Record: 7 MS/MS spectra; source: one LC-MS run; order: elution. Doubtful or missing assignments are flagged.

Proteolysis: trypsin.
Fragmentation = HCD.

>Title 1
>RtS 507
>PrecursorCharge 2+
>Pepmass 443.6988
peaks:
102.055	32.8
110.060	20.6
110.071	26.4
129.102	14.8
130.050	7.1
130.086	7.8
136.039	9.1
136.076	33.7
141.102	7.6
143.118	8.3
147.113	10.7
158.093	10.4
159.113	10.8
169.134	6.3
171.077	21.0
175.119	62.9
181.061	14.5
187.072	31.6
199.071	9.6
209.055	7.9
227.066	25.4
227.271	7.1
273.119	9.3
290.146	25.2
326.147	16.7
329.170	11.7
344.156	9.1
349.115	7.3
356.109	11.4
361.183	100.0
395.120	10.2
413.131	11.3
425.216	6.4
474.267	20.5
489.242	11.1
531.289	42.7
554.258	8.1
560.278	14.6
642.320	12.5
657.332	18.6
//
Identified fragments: 175.119 y1+; 290.146 y2+; 361.183 y3+; 474.267 y4+; 531.289 y5+; 227.066 b2+; 356.109 b3+; 413.131 b4+; 158.093 y1-NH3+; 273.119 y2-NH3+; 344.156 y3-NH3+; 642.320 y6-H2O+; 209.055 b2-H2O+; 395.120 b4-H2O+; 102.055 a1+; 199.071 a2+; 187.072 internal EG
ID: ED[-18.0106]EGLADR
Reliability: uncertain
Other possibilities: EDE[-18.0106]GLADR [outside chance]; E[-18.0106]DEGLADR [outside chance]

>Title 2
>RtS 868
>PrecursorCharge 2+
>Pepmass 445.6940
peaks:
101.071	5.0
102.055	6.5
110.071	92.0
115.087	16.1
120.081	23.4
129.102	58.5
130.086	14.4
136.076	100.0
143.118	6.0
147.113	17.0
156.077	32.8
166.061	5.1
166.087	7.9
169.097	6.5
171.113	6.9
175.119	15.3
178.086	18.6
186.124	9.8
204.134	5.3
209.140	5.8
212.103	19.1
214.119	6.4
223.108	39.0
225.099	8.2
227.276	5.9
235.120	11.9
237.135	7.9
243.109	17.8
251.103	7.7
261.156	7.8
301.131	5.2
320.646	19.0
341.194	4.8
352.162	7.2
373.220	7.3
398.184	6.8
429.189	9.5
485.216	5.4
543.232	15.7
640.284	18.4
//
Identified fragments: 156.077 y1+; 243.109 y2+; 429.189 y3+; 543.232 y4+; 640.284 y5+; 320.646 y5++; 251.103 b2+; 225.099 y2-H2O+; 223.108 a2+; 212.103 internal PN; 301.131 internal NW; 398.184 internal PNW; 485.216 internal SPNW; 110.071 imm. H; 136.076 imm. Y
ID: YSPNWSH
Reliability: secure
Formula: C41H51N11O12
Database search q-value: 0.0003
Order taken from the database: Y1-S2

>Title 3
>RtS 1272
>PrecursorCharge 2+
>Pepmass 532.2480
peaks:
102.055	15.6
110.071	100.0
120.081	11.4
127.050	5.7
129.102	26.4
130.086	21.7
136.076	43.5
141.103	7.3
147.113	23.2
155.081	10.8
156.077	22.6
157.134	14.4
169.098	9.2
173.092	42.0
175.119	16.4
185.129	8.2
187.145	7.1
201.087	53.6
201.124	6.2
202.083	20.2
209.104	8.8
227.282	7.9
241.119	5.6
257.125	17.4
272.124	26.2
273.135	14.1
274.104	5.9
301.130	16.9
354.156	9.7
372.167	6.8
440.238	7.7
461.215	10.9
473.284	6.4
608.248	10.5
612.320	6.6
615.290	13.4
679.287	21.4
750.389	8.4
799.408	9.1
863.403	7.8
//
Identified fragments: 156.077 y1+; 257.125 y2+; 461.215 y4+; 608.248 y5+; 679.287 y6+; 863.403 y8+; 201.087 b2+; 272.124 b3+; 615.290 y6-CH4SO+; 799.408 y8-CH4SO+; 173.092 a2+; 157.134 internal AL-CO; 185.129 internal AL; 102.055 imm. E; 110.071 imm. H; 120.081 imm. F
ID: AEALAM[+15.9949]GFTH
Reliability: secure
Formula: C46H70N12O15S
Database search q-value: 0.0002
Order taken from the database: A1-E2, G7-F8

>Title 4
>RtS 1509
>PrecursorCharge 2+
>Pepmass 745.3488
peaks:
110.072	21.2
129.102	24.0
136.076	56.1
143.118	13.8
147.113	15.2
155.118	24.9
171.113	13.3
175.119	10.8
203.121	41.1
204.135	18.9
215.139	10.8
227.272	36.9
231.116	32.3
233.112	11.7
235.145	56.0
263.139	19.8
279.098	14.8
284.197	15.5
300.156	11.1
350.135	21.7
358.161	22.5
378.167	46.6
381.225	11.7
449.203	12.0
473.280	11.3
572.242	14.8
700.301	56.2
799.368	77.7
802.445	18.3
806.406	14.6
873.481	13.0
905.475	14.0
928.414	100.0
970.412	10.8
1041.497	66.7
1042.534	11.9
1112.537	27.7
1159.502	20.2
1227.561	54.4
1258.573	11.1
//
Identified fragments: 175.119 y1+; 572.242 y5+; 700.301 y6+; 799.368 y7+; 928.414 y8+; 1041.497 y9+; 1112.537 y10+; 1227.561 y11+; 263.139 b2+; 378.167 b3+; 449.203 b4+; 235.145 a2+; 279.098 internal YD; 300.156 internal DAL; 350.135 internal YDA; 136.076 imm. Y
ID: VYDALEVQNGN[-17.0265]ER
Reliability: uncertain
Other possibilities: VYDALEVQN[-17.0265]GNER [outside chance]

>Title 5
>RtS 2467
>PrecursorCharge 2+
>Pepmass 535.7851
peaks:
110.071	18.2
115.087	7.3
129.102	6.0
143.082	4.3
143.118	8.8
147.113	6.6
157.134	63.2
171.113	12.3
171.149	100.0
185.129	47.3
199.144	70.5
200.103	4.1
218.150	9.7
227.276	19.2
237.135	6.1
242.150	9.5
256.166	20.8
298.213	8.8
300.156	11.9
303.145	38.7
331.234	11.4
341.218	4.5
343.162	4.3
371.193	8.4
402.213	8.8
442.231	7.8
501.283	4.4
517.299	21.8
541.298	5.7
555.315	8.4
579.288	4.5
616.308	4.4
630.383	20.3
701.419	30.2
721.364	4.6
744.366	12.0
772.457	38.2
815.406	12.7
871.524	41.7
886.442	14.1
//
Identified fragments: 303.145 y2+; 402.213 y3+; 501.283 y4+; 616.308 y5+; 744.366 y7+; 815.406 y8+; 886.442 y9+; 185.129 b2+; 256.166 b3+; 157.134 a2+; 200.103 internal AAG; 343.162 internal GADV; 110.071 imm. H
ID: ALAAGADVVHF
Reliability: secure
Formula: C49H75N13O14
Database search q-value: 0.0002
Order taken from the database: A1-L2, G5-A6, H10-F11

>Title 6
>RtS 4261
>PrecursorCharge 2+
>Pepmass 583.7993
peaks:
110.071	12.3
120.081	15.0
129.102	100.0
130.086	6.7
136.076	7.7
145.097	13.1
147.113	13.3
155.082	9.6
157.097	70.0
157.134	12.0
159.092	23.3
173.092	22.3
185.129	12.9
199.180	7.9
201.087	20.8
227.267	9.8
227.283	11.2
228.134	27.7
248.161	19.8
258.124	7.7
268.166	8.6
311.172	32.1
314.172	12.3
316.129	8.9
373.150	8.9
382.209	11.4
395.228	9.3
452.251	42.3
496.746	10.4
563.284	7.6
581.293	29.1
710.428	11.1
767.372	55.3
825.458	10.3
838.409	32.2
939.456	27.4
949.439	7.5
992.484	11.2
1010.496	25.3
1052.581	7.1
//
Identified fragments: 147.113 y1+; 248.161 y2+; 395.228 y3+; 452.251 y4+; 581.293 y5+; 767.372 y6+; 838.409 y7+; 939.456 y8+; 1010.496 y9+; 157.097 b1+; 228.134 b2+; 130.086 y1-NH3+; 563.284 y5-H2O+; 992.484 y9-H2O+; 496.746 y9-H2O++; 311.172 b3-H2O+; 382.209 b4-H2O+; 129.102 a1+; 145.097 internal AT-CO; 155.082 internal AT-H2O; 173.092 internal AT; 258.124 internal AW; 316.129 internal WE; 373.150 internal WEG; 120.081 imm. F; 159.092 imm. W
ID: [+43.0058]-LATAWEGFTK
Reliability: probable
Formula: C54H79N13O16
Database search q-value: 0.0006
Order taken from the database: none

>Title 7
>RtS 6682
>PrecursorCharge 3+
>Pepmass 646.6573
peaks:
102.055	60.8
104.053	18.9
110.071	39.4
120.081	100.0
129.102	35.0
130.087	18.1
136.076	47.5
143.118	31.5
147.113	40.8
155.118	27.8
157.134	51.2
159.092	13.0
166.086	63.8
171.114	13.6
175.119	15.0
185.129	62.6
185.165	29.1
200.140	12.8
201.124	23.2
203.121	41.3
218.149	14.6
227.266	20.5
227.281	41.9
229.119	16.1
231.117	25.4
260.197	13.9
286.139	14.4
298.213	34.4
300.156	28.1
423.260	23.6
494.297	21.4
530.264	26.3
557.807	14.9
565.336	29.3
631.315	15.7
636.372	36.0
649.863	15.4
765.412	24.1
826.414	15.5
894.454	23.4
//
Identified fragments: 147.113 y1+; 260.197 y2+; 423.260 y3+; 494.297 y4+; 565.336 y5+; 636.372 y6+; 765.412 y7+; 894.454 y8+; 231.117 b2+; 530.264 b5+; 129.102 y1-H2O+; 130.087 y1-NH3+; 826.414 b9-H2O+; 203.121 a2+; 300.156 internal IGE; 102.055 imm. E; 104.053 imm. M; 136.076 imm. Y
ID: VMIGEIGGSAEEEAAAYIK
Reliability: secure
Formula: C84H136N20O30S
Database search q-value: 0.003
Order taken from the database: V1-M2, I3-E5, I6-E11